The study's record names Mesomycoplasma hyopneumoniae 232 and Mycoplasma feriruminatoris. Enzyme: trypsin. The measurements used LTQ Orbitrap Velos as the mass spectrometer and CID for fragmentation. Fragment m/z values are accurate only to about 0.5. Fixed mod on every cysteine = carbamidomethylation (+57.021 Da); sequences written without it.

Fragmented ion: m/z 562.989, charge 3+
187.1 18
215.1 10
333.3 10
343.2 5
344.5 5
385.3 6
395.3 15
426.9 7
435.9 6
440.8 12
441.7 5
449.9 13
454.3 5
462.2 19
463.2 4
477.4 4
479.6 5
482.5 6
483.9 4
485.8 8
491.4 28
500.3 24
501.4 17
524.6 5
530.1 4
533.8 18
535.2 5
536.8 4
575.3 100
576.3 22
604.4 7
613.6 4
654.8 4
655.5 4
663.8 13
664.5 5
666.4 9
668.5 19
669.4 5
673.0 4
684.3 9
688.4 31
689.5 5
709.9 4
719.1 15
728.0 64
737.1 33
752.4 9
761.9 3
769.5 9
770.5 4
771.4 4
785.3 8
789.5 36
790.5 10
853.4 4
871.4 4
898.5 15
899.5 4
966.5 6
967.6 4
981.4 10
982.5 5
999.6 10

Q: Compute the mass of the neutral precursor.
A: Mass (neutral) 1685.945 Da, computed as (m/z − 1.00728) × 3.

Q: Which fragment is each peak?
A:
333.3  y3 +SVK
462.2  y4 +E
575.3  y5 +I
688.4  y6 +I
789.5  y7 +T
395.3  y7^2
673.0  y12^2
737.1  y13^2 +K
215.1  b2 +TI
343.2  b3 +K
668.5  b6 +PLD
769.5  b7 +T
385.3  b7^2
898.5  b8 +E
449.9  b8^2
999.6  b9 +T
500.3  b9^2
613.6  b11^2 +II
663.8  y12-H2O^2
728.0  y13-H2O^2
752.4  b7-NH3
440.8  b8-H2O^2
491.4  b9-H2O^2
187.1  a2
463.2  y4 isotope
576.3  y5 isotope
669.4  b6 isotope
689.5  y6 isotope
770.5  b7 isotope
790.5  y7 isotope
899.5  b8 isotope

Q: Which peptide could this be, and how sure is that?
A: {"TIKPLDTETIIESVK": "99%"}

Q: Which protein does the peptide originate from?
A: Pyruvate dehydrogenase (Lipoamide) e1-beta chain (pdhB, Q601D8, Mesomycoplasma hyopneumoniae), residues 247 to 261.

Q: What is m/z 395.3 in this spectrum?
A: Assignment for m/z 395.3: y7^2, i.e. the last 7 residues (TIIESVK), charge 2+.